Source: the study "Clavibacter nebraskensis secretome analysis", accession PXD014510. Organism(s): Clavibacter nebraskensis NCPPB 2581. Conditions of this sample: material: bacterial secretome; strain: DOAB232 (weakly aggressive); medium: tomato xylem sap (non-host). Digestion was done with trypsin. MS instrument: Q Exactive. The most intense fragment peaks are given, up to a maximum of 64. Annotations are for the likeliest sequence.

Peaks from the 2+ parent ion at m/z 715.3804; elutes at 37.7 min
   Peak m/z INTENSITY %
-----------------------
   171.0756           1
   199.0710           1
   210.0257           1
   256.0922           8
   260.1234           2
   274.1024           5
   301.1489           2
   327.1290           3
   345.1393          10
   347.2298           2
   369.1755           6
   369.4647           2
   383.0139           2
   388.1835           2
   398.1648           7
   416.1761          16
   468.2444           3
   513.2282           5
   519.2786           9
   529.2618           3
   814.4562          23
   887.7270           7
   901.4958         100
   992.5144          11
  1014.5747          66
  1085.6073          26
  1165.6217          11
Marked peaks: 199.07 (b2-H2O), 256.09 (b3-H2O), 274.10 (b3), 301.15 (int. TGAA), 327.13 (b4-H2O), 345.14 (b4), 347.23 (y3), 369.18 (int. PVGD), 388.18 (a5), 398.16 (b5-H2O), 416.18 (b5), 468.24 (int. PVGDV), 519.28 (y5), 529.26 (b6), 814.46 (y8), 901.50 (y9), 1014.57 (y10), 1085.61 (y11)
Plausible peptides:
1) DTGAAISVPVGDVTK | 99%
Mods: none
Mass error: +0.2 ppm
Explained intensity: 87%
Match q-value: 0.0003
From protein: ATP synthase subunit beta (atpD, A0AAI8ZHM1)
Residues: 89-103
Observed mass: 1428.746 Da